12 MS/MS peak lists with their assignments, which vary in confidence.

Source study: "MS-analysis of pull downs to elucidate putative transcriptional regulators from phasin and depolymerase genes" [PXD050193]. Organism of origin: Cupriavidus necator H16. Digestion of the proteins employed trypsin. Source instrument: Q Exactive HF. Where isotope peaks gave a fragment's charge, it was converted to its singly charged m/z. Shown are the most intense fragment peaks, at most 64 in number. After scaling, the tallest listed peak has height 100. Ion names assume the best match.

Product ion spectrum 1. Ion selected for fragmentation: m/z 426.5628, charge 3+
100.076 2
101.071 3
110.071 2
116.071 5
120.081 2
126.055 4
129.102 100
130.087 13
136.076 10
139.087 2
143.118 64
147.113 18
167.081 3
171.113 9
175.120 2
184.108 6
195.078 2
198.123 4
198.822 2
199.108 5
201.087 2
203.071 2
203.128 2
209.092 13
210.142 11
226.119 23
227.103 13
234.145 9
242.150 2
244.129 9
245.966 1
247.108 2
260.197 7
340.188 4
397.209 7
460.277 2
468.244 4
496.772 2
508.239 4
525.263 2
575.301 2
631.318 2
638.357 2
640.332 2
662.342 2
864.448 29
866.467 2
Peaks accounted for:
imm(Q): 101.071
y1-H2O: 129.102
y1-NH3: 130.087
imm(Y): 136.076
a2: 143.118
y1: 147.113
b2: 171.113
y3²⁺: 199.108
internal PE-H2O: 209.092
internal PE: 227.103
y2: 234.145
internal IQ: 242.150
internal DK: 244.129
internal PEI: 340.188
y3: 397.209
internal PEIQ: 468.244
y8²⁺: 496.772
y4-NH3: 508.239
y4: 525.263
y5: 638.357
b6: 640.332
y7: 864.448
Hits:
#1 AVDKPEIQYSK, 0.99
Error: +0.2 ppm
Backbone bonds with an ion: 8 of 10
Protein: 3-hydroxyacyl-CoA dehydrogenase (H16_A1526, Q0KBG3)

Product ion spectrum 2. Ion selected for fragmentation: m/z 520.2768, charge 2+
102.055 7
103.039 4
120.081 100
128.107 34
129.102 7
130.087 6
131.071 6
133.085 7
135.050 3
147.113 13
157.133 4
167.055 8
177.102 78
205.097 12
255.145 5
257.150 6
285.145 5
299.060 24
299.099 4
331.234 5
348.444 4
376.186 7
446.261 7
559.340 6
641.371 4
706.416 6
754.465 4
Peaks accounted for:
imm(E): 102.055
imm(F): 120.081
y1-H2O: 129.102
y1-NH3: 130.087
y1: 147.113
a2: 177.102
b2: 205.097
y3: 331.234
internal FID: 376.186
y4: 446.261
y5: 559.340
y6: 706.416
Hits:
#1 GFEFIDAIK, 0.99
Error: +0.4 ppm
Backbone bonds with an ion: 6 of 8
Protein: Elongation factor G (fusA, Q0K611)

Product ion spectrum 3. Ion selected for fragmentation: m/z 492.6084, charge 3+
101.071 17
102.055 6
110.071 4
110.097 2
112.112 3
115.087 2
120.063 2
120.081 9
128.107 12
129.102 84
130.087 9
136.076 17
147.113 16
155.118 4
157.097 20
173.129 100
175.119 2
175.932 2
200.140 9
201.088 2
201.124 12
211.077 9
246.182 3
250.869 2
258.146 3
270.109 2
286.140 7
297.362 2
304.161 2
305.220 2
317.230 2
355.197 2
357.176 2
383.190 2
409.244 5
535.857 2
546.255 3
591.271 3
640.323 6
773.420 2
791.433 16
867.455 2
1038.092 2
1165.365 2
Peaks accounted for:
imm(E): 102.055
y1-H2O: 129.102
y1-NH3: 130.087
imm(Y): 136.076
y1: 147.113
internal VG: 157.097
a2: 173.129
internal AK: 200.140
internal EA: 201.088
b2: 201.124
y2: 246.182
b3: 258.146
internal PDG: 270.109
internal GVE: 286.140
internal GVEA: 357.176
internal PDGI: 383.190
y3: 409.244
internal PDGIY: 546.255
y7-H2O: 773.420
y7: 791.433
Hits:
#1 TVGVEAKPDGIYVK, 0.90
Error: +0.2 ppm
Backbone bonds with an ion: 6 of 13
Protein: Dihydrolipoyl dehydrogenase (pdhL, Q0KBV8)

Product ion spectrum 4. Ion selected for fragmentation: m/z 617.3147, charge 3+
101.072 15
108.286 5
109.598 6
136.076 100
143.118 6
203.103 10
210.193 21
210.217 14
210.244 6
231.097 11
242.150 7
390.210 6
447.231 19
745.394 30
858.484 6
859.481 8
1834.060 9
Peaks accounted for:
imm(Q): 101.072
imm(Y): 136.076
a2: 203.103
b2: 231.097
internal LQ: 242.150
y3: 390.210
y4: 447.231
y7: 745.394
y8: 858.484
Hits:
#1 TEEDALVAYLQGLGTNR, 0.90
Error: +0.3 ppm
Backbone bonds with an ion: 5 of 16
Protein: Cbb3-type cytochrome oxidase, monoheme subunit II (ccoO, Q0K9A7)

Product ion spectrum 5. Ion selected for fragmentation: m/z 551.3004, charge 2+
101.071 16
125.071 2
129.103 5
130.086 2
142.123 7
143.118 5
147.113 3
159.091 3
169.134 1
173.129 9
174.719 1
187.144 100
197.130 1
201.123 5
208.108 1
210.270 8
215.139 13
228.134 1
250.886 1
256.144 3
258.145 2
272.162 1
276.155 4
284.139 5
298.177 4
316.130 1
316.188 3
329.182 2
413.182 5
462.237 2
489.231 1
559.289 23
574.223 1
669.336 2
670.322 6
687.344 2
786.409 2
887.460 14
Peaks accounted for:
imm(Q): 101.071
y1-H2O: 129.103
y1-NH3: 130.086
y1: 147.113
imm(W): 159.091
internal TV-CO: 173.129
a2: 187.144
b2-H2O: 197.130
internal TV: 201.123
b2: 215.139
internal VQ: 228.134
internal PW-CO: 256.144
y2-H2O: 258.145
y2: 276.155
internal PW: 284.139
b3-H2O: 298.177
internal WE: 316.130
b3: 316.188
internal TVQ: 329.182
internal PWE: 413.182
y3: 462.237
y4: 559.289
y5-H2O: 669.336
y5-NH3: 670.322
y5: 687.344
y6: 786.409
y7: 887.460
Hits:
#1 TITVQPWEK, 0.99
Error: -0.3 ppm
Backbone bonds with an ion: 7 of 8
Protein: Ribosome-recycling factor (frr, Q0KA19)

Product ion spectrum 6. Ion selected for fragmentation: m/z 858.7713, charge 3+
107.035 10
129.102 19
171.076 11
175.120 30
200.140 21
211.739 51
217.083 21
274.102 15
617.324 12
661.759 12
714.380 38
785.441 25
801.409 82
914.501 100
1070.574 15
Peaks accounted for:
y1: 175.120
b2: 217.083
internal TDG: 274.102
y5: 617.324
y6: 714.380
b7: 785.441
y7: 801.409
y8: 914.501
y10: 1070.574
Hits:
#1 TDLDKLVM[+15.9949]NIETDGVISPEEAIR, 0.90
Error: +1.0 ppm
Backbone bonds with an ion: 8 of 22
Protein: DNA-directed RNA polymerase subunit alpha (rpoA, Q0K645)

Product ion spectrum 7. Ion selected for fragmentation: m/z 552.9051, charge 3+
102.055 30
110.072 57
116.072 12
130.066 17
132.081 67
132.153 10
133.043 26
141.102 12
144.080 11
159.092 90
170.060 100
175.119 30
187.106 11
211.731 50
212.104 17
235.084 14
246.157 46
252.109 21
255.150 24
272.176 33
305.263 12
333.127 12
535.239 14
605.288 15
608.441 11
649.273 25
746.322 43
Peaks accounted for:
imm(E): 102.055
imm(H): 110.072
imm(C(cam)): 133.043
imm(W): 159.092
y1: 175.119
internal PN: 212.104
y2: 246.157
internal NH: 252.109
a2: 272.176
b5-NH3: 605.288
y5: 649.273
y6: 746.322
Hits:
#1 WINHAC[+57.0215]EPNC[+57.0215]EAR, 0.90
Error: +0.1 ppm
Backbone bonds with an ion: 4 of 12
Protein: Putative methyltransferase (H16_A3682, Q0K5I2)

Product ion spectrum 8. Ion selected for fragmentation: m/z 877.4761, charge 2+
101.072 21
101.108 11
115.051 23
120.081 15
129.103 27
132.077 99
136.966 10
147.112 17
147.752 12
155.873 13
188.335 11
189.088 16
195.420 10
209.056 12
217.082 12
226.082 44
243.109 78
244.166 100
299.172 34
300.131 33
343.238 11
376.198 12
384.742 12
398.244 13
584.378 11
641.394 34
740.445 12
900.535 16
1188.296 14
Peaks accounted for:
imm(Q): 101.072
imm(K): 101.108
y1-H2O: 129.103
y1: 147.112
internal TS: 189.088
internal DT: 217.082
b2-NH3: 226.082
b2: 243.109
y2: 244.166
internal GIQ: 299.172
b3: 300.131
y3: 343.238
y5: 584.378
y6: 641.394
Hits:
#1 NQGADTSNILVGIQVPK, 0.90
Error: +0.4 ppm
Backbone bonds with an ion: 7 of 16
Protein: L-threonine dehydratase (ilvA, Q0KEJ4)

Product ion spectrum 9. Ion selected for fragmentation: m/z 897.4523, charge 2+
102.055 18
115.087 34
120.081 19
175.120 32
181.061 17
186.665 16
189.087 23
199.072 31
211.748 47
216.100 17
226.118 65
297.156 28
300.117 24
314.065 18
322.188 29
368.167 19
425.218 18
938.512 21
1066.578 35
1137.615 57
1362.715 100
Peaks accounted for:
a1: 102.055
imm(F): 120.081
y1: 175.120
a2: 189.087
b2-H2O: 199.072
internal PQ: 226.118
internal PQA: 297.156
b3-H2O: 300.117
y2: 322.188
y7: 938.512
y8: 1066.578
y9: 1137.615
y11: 1362.715
Hits:
#1 ESTNPQAQFLWAVFR, 0.90
Error: +0.2 ppm
Backbone bonds with an ion: 6 of 14
Protein: 3-hydroxyacyl-CoA dehydrogenase/enoyl-CoA hydratase family protein (H16_A0461, Q0KEG0)

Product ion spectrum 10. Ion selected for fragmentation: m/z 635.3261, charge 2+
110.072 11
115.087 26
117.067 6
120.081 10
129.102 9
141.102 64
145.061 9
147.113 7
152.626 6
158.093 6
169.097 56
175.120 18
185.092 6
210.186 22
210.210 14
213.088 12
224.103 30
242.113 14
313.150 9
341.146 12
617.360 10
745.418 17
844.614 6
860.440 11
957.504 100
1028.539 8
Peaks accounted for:
a2: 117.067
internal PA-CO: 141.102
b2: 145.061
y1-NH3: 158.093
internal PA: 169.097
y1: 175.120
internal SP: 185.092
internal PD: 213.088
b3-H2O: 224.103
b3: 242.113
b4: 313.150
internal PDQ: 341.146
y5: 617.360
y6: 745.418
y7: 860.440
y8: 957.504
y9: 1028.539
Hits:
#1 GSPAPDQETLVR, 0.99
Error: +1.2 ppm
Backbone bonds with an ion: 7 of 11

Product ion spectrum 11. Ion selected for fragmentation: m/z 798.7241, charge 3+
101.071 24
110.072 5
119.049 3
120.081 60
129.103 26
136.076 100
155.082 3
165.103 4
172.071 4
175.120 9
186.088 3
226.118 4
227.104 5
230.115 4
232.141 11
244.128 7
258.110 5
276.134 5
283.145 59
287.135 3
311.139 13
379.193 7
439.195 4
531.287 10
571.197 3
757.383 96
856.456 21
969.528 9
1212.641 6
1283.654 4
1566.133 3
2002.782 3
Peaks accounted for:
imm(Q): 101.071
imm(F): 120.081
imm(Y): 136.076
y1: 175.120
internal AN: 186.088
internal PE: 227.104
internal QE-CO: 230.115
y2: 232.141
internal DK: 244.128
internal QE: 258.110
internal FQ: 276.134
a2: 283.145
internal NTA: 287.135
b2: 311.139
y7²⁺: 379.193
b3: 439.195
y5: 531.287
y7: 757.383
y8: 856.456
y9: 969.528
y11: 1212.641
Hits:
#1 YFQEDNTANVDKLVPEGIEGR, 0.90
Error: +0.2 ppm
Backbone bonds with an ion: 9 of 20
Protein: Inosine-5'-monophosphate dehydrogenase (guaB, Q0KA41)

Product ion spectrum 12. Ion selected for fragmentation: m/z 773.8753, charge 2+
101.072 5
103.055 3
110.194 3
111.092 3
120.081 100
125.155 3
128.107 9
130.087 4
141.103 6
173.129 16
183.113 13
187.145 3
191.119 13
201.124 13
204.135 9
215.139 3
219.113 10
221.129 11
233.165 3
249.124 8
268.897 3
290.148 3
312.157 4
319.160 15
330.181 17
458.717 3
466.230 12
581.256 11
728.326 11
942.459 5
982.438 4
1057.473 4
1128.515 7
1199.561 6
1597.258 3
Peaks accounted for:
y1-NH3: 130.087
y2: 204.135
y3: 319.160
y10-H2O: 1057.473
Hits:
#1 VSWVGTC[+57.0215]RNPADGK, 0.60